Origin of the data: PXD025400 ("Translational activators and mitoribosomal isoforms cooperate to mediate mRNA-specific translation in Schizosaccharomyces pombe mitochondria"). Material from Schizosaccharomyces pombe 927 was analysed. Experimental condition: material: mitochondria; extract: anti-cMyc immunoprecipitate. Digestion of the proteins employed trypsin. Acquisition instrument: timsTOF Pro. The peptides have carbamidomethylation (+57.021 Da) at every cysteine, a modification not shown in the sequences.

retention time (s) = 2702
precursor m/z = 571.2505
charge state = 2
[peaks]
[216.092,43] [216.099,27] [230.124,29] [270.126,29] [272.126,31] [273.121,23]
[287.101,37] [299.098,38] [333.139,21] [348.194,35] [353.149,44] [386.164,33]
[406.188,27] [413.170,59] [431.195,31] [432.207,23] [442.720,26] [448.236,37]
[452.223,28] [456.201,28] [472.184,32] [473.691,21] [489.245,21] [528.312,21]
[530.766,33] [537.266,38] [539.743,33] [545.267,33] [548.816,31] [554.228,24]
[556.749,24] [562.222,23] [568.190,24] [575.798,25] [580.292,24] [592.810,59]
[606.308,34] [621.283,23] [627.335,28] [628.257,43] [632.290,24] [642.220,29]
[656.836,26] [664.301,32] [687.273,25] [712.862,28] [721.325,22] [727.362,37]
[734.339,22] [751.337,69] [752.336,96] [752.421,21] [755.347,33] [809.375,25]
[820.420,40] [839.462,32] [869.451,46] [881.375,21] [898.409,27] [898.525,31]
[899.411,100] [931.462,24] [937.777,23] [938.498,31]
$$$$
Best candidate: NEFSTDAMAR, 90%
Mods: none | Calculated mass: 1140.4870 Da | Mass error: -0.5 ppm | Bond coverage: 4 of 9 | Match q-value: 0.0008 | From protein: Alpha-1,3/1,6-mannosyltransferase alg2 (alg2, Q96WW6)
Interpreted peaks: 216.099 a2, 448.236 y4, 562.222 b5-NH3, 664.301 y6, 751.337 y7, 881.375 y8-NH3, 898.409 y8